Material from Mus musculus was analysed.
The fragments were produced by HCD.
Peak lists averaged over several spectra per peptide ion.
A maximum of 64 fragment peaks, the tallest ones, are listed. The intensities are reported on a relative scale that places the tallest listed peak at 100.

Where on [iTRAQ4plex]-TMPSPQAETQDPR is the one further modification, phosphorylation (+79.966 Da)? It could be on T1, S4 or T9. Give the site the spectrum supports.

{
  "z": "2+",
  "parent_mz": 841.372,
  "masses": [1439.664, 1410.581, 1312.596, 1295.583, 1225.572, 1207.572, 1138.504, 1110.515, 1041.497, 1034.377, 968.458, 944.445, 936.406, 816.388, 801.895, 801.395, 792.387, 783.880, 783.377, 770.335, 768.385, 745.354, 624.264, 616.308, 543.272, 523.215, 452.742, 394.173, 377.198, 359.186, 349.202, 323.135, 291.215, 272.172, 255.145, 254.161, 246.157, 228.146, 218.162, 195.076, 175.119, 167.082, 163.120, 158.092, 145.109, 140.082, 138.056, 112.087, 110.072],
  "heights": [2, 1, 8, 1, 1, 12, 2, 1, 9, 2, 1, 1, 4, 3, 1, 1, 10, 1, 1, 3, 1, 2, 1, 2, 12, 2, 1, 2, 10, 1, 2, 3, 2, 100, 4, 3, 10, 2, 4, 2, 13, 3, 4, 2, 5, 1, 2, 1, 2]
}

It is S4, and not T1, that fits b1 at 246.157 and b2 at 377.198. Agreement with y5 at 616.308, y7 at 816.388 and y9 at 1041.497 is found for S4 but not for T9. [iTRAQ4plex]-TMPS[Phospho]PQAETQDPR, modified at S4.

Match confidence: 99%
Marked peaks: 175.119 (y1) | 272.172 (y2) | 616.308 (y5) | 745.354 (y6) | 816.388 (y7) | 944.445 (y8) | 1041.497 (y9) | 246.157 (b1) | 377.198 (b2) | 1410.581 (b11) | 158.092 (y1-NH3) | 254.161 (y2-H2O) | 255.145 (y2-NH3) | 1110.515 (y10-H3PO4) | 1207.572 (y11-H3PO4) | 359.186 (b2-H2O) | 543.272 (b4-H3PO4) | 768.385 (b6-H3PO4) | 968.458 (b8-H3PO4) | 1312.596 (b11-H3PO4) | 218.162 (a1) | 349.202 (a2) | 792.387 (precursor-H3PO4++) | 112.087 (R-NH3 immonium) | 145.109 (cleaved tag)